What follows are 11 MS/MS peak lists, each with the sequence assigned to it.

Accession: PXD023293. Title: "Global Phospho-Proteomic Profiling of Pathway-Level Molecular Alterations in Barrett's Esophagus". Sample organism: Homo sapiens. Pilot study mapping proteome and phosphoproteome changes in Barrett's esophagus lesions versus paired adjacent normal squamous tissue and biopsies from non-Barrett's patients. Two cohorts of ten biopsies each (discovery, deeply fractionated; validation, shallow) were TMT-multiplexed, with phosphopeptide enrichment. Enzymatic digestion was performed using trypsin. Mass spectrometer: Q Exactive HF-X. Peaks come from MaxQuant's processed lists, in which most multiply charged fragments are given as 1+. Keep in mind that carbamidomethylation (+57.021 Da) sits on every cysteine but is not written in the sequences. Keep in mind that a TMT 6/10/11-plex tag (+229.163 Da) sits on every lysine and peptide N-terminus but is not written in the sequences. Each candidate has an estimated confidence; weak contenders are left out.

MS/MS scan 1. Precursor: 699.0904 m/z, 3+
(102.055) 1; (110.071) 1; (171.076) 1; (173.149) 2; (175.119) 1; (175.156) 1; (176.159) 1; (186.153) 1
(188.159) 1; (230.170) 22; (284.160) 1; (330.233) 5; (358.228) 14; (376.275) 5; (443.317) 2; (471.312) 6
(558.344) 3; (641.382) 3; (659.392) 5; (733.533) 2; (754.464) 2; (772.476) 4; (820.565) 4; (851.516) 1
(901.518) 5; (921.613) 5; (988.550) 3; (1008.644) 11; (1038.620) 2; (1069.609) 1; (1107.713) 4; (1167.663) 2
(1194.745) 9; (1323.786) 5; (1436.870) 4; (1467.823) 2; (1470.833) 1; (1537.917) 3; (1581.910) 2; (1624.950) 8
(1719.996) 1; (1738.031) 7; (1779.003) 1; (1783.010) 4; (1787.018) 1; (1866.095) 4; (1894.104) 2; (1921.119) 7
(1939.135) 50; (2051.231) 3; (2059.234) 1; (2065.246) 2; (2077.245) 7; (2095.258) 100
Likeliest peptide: QISTLESVSTSKK
Probability correct: 0.99
Other candidates: none in contention
Bonds covered: 12 of 12
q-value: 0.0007
Fragment ions: 102.055 (imm. E); 230.170 (cleaved tag); 330.233 (a1); 358.228 (b1); 376.275 (y1); 443.317 (a2); 471.312 (b2); 558.344 (b3); 641.382 (b4-18); 659.392 (b4); 733.533 (y2); 754.464 (b5-18); 772.476 (b5); 820.565 (y3); 901.518 (b6); 921.613 (y4); 988.550 (b7); 1008.644 (y5); 1069.609 (b8-18); 1107.713 (y6); 1194.745 (y7); 1323.786 (y8); 1436.870 (y9); 1537.917 (y10); 1624.950 (y11); 1719.996 (b12); 1738.031 (y12); 2095.258 (precursor)

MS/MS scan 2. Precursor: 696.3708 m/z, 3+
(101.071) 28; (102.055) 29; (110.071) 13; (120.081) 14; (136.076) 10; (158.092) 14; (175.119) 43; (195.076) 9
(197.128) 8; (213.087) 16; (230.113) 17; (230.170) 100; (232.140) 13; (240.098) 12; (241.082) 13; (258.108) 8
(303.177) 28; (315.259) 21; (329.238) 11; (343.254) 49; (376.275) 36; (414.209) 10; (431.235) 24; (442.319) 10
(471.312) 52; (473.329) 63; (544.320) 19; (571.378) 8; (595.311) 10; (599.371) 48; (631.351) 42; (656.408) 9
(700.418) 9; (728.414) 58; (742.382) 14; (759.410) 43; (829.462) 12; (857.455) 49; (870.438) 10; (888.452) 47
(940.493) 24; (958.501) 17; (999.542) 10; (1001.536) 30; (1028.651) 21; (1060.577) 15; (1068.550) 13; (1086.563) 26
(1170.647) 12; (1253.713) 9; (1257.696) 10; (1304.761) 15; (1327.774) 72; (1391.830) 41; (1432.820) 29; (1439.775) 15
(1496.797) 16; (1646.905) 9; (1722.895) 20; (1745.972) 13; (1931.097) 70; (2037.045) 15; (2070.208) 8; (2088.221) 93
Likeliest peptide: LQQEETQLEQSIQAGR
Probability correct: 0.99
Other candidates: none in contention
Bonds covered: 15 of 15
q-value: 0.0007
Fragment ions: 101.071 (imm. Q); 102.055 (imm. E); 158.092 (y1-17); 175.119 (y1); 230.113 (internal TQ); 230.170 (cleaved tag); 232.140 (y2); 240.098 (internal QE-18); 258.108 (internal QE); 303.177 (y3); 315.259 (a1); 343.254 (b1); 414.209 (y4-17); 431.235 (y4); 471.312 (b2); 544.320 (y5); 571.378 (a3); 599.371 (b3); 631.351 (y6); 700.418 (a4); 728.414 (b4); 742.382 (y7-17); 759.410 (y7); 829.462 (a5); 857.455 (b5); 870.438 (y8-18); 888.452 (y8); 940.493 (b6-18); 958.501 (b6); 1001.536 (y9); 1068.550 (b7-18); 1086.563 (b7)

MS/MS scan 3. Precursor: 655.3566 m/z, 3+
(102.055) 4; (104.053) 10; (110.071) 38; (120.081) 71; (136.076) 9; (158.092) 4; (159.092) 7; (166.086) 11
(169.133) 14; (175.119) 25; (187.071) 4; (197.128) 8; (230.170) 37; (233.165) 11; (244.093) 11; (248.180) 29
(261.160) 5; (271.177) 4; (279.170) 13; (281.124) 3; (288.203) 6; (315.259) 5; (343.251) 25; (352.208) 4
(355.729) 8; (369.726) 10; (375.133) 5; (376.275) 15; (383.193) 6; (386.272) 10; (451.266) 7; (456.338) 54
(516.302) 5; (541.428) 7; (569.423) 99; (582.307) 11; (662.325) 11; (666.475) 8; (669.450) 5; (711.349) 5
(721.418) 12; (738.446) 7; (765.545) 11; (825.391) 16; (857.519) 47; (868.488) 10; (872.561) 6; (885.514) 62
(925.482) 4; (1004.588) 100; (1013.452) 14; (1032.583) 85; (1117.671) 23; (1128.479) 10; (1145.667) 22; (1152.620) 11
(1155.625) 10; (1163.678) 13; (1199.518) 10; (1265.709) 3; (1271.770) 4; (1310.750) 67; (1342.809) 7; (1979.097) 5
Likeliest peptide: LLIPVADGMNEMYLR
Probability correct: 0.99
Other candidates: none in contention
Bonds covered: 13 of 14
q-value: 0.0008
Fragment ions: 102.055 (imm. E); 104.053 (imm. M); 136.076 (imm. Y); 158.092 (y1-17); 175.119 (y1); 230.170 (cleaved tag); 244.093 (internal ADG); 271.177 (y2-17); 288.203 (y2); 315.259 (a1); 343.251 (b1); 375.133 (internal MNE); 383.193 (internal PVAD); 451.266 (y3); 456.338 (b2); 541.428 (a3); 569.423 (b3); 582.307 (y4); 666.475 (b4); 711.349 (y5); 765.545 (b5); 825.391 (y6); 1013.452 (y8); 1128.479 (y9); 1199.518 (y10)

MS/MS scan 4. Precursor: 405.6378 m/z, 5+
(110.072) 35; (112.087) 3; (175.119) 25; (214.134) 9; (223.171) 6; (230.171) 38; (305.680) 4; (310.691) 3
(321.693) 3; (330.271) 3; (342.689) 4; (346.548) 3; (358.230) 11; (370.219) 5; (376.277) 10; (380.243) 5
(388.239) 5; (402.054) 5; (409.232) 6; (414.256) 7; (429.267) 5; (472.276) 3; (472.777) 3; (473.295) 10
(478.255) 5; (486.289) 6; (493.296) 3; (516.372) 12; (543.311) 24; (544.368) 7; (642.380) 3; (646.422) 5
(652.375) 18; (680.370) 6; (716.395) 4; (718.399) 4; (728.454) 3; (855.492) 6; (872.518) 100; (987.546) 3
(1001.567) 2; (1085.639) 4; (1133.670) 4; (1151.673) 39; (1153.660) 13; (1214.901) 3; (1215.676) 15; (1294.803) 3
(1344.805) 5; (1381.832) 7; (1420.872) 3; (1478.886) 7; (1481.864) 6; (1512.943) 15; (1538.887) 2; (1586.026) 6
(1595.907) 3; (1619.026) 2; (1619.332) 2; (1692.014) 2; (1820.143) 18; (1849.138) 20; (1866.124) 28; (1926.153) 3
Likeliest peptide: QAGGHKDPEKNR
Probability correct: 0.99
Other candidates: none in contention
Bonds covered: 10 of 11
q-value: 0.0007
Fragment ions: 110.072 (imm. H); 112.087 (imm. R-17); 175.119 (y1); 230.171 (cleaved tag); 346.548 (b6^3); 358.230 (b1); 388.239 (y4^2); 429.267 (b2); 486.289 (b3); 543.311 (b4); 646.422 (y3); 652.375 (a5); 680.370 (b5); 855.492 (y5-17); 872.518 (y5); 987.546 (y6); 1344.805 (y7); 1481.864 (y8); 1538.887 (y9); 1595.907 (y10)

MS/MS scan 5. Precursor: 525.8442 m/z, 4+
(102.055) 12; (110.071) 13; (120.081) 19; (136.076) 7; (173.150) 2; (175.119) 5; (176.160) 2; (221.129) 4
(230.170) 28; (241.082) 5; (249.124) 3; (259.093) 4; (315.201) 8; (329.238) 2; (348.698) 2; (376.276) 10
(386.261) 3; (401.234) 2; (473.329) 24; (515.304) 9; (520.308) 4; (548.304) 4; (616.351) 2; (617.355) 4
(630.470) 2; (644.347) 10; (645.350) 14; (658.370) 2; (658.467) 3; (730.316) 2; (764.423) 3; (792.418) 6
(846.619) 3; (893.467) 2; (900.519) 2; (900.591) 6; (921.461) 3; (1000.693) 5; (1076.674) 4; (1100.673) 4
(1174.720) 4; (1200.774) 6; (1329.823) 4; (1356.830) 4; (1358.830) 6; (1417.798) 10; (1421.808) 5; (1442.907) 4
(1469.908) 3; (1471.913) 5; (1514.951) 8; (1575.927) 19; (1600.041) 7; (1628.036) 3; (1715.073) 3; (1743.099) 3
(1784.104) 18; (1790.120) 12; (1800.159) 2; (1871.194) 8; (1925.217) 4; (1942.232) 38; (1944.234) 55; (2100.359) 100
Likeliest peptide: AKLEAEGKIPK
Probability correct: 0.90
Other candidates: none in contention
Bonds covered: 8 of 10
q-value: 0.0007
Fragment ions: 102.055 (imm. E); 230.170 (cleaved tag); 376.276 (y1); 473.329 (y2); 630.470 (a2); 658.467 (b2); 900.591 (b4); 1000.693 (y5); 1100.673 (b6); 1200.774 (y7); 1329.823 (y8); 1442.907 (y9); 1514.951 (b8); 1600.041 (a9); 1628.036 (b9); 1800.159 (y10); 2100.359 (precursor)

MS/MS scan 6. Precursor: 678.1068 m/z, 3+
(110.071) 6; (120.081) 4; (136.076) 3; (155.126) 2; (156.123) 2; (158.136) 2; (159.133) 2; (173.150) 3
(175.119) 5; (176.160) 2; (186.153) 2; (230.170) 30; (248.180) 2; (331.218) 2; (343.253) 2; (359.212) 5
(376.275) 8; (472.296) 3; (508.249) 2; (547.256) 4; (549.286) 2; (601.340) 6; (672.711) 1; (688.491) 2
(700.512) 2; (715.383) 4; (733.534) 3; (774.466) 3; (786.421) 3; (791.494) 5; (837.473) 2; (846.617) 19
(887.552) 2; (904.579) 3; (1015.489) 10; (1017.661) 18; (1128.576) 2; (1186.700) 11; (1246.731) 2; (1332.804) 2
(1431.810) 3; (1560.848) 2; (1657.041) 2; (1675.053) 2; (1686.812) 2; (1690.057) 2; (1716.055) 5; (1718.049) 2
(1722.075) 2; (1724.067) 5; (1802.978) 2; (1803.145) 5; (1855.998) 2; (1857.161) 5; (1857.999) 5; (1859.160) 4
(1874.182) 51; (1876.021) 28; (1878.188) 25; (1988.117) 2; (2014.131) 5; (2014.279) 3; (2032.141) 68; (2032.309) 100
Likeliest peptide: LKAWNDIKK
Probability correct: 0.90
Other candidates: none in contention
Bonds covered: 5 of 8
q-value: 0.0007
Fragment ions: 230.170 (cleaved tag); 343.253 (b1); 376.275 (y1); 700.512 (b2); 733.534 (y2); 846.617 (y3); 1186.700 (b6); 1332.804 (y7); 1657.041 (b8); 1690.057 (y8); 2032.309 (precursor)

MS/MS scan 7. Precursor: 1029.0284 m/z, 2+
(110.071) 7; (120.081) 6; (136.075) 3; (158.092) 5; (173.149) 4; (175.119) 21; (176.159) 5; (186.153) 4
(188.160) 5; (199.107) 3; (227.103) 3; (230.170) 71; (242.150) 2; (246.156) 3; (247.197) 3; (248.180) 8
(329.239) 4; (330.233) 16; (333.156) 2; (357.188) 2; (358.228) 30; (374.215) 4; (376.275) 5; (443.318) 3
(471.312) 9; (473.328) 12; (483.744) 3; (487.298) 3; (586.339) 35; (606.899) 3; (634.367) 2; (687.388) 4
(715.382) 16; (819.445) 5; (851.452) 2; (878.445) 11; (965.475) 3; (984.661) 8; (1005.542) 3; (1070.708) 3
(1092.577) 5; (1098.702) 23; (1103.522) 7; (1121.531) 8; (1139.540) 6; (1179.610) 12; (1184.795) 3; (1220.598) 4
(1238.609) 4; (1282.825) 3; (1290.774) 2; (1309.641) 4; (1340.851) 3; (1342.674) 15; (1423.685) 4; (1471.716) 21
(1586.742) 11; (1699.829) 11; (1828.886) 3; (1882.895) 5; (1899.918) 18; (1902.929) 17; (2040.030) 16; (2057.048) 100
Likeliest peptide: QLDEYSSSVANFLQAR
Probability correct: 0.99
Other candidates: none in contention
Bonds covered: 15 of 15
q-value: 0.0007
Fragment ions: 120.081 (imm. F); 136.075 (imm. Y); 158.092 (y1-17); 175.119 (y1); 230.170 (cleaved tag); 242.150 (internal LQ); 246.156 (y2); 330.233 (a1); 333.156 (internal ANF); 357.188 (y3-17); 358.228 (b1); 374.215 (y3); 443.318 (a2); 471.312 (b2); 487.298 (y4); 586.339 (b3); 634.367 (y5); 687.388 (a4); 715.382 (b4); 819.445 (y7); 878.445 (b5); 965.475 (b6); 1005.542 (y9); 1092.577 (y10); 1121.531 (b8-18); 1139.540 (b8); 1179.610 (y11); 1220.598 (b9-18); 1238.609 (b9); 1309.641 (b10); 1342.674 (y12); 1423.685 (b11); 1471.716 (y13); 1586.742 (y14); 1699.829 (y15); 2057.048 (precursor)

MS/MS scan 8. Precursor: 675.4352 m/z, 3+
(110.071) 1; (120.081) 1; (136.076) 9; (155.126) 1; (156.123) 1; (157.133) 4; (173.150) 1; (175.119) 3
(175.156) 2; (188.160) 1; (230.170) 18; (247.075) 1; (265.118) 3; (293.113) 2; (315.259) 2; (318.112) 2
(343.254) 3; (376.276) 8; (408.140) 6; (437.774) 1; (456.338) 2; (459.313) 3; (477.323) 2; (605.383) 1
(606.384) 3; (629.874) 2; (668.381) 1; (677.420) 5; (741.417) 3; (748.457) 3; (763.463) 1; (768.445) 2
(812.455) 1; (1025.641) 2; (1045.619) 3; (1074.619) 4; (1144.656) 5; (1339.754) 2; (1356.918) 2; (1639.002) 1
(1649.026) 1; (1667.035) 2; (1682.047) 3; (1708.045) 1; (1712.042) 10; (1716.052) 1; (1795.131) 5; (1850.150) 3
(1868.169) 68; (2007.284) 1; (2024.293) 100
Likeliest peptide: LIKGEKYEK
Probability correct: 0.90
Other candidates: none in contention
Bonds covered: 5 of 8
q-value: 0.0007
Fragment ions: 136.076 (imm. Y); 230.170 (cleaved tag); 315.259 (a1); 343.254 (b1); 376.276 (y1); 456.338 (b2); 668.381 (y3); 1025.641 (y4); 1356.918 (b6); 1649.026 (b8); 1682.047 (y8); 2024.293 (precursor)

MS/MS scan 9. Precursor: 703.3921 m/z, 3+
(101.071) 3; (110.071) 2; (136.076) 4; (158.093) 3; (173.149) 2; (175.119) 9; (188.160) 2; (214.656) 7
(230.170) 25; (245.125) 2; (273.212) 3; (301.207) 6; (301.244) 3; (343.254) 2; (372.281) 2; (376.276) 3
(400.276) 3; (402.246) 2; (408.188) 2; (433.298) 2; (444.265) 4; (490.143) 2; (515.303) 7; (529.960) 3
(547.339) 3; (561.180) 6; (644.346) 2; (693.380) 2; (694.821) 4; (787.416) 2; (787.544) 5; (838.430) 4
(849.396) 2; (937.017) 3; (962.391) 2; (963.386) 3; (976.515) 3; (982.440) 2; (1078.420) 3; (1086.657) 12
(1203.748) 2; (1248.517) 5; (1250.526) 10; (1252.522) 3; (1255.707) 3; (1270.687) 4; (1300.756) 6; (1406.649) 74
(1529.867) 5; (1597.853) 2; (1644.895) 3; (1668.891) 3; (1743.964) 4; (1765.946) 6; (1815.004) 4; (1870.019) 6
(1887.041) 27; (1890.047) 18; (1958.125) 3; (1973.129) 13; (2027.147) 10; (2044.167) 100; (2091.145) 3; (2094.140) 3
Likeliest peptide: AVDEM(+15.99)NGKELNGK
Probability correct: 0.90
Other candidates: none in contention
Bonds covered: 8 of 12
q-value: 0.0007
Fragment ions: 230.170 (cleaved tag); 273.212 (a1); 301.207 (b1); 372.281 (a2); 376.276 (y1); 400.276 (b2); 433.298 (y2); 515.303 (b3); 547.339 (y3); 644.346 (b4); 1203.748 (y7); 1255.707 (b8-64); 1300.756 (y8-17); 1529.867 (y10-64); 1644.895 (y11-64); 1668.891 (b12-64); 1743.964 (y12-64)

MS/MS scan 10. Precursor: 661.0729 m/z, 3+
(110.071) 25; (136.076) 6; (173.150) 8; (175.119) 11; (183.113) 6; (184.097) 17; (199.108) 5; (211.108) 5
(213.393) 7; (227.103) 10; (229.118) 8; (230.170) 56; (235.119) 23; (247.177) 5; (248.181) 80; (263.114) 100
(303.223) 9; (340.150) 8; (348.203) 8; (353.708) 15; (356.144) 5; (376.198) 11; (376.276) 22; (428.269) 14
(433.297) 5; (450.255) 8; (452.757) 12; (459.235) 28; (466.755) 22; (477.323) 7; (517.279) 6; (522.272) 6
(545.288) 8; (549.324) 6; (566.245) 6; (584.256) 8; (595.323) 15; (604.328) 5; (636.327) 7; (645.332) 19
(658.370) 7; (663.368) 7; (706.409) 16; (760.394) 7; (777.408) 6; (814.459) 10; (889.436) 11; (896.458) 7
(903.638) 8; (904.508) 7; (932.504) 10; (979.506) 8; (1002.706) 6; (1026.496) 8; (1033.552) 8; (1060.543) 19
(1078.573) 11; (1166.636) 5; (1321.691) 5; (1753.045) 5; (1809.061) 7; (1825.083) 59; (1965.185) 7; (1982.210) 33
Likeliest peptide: GYVNNTTVAVKK
Probability correct: 0.90
Other candidates: none in contention
Bonds covered: 7 of 11
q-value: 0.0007
Fragment ions: 136.076 (imm. Y); 230.170 (cleaved tag); 376.276 (y1); 450.255 (b2); 549.324 (b3); 663.368 (b4); 777.408 (b5); 903.638 (y4); 979.506 (b7); 1002.706 (y5); 1078.573 (b8)

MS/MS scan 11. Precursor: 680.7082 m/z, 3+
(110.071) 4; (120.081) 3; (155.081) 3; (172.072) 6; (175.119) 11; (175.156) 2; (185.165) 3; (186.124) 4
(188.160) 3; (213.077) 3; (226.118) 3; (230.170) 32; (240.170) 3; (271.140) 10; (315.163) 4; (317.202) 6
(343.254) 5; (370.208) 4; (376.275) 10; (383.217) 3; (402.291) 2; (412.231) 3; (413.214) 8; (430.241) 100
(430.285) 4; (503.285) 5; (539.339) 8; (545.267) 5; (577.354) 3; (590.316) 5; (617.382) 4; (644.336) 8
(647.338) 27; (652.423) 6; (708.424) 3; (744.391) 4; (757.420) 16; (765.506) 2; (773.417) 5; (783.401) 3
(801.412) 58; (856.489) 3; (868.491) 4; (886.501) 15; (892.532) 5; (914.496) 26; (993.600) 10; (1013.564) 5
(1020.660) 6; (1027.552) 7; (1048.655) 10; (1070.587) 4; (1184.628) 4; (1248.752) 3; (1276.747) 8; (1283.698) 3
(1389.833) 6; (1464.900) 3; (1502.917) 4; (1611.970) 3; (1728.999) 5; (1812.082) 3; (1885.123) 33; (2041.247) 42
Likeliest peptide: LCSGPGIVGNVLVDPSAR
Probability correct: 0.99
Other candidates: none in contention
Bonds covered: 15 of 17
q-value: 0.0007
Fragment ions: 155.081 (internal GP); 172.072 (internal GN); 175.119 (y1); 230.170 (cleaved tag); 271.140 (internal VGN); 343.254 (b1); 370.208 (y7-18^2); 412.231 (y4-18); 413.214 (y4-17); 430.241 (y4); 503.285 (b2); 545.267 (y5); 590.316 (b3); 644.336 (y6); 647.338 (b4); 744.391 (b5); 757.420 (y7); 773.417 (a6); 783.401 (b6-18); 801.412 (b6); 856.489 (y8); 886.501 (a7); 914.496 (b7); 1013.564 (b8); 1027.552 (y10); 1070.587 (b9); 1184.628 (b10); 1283.698 (b11)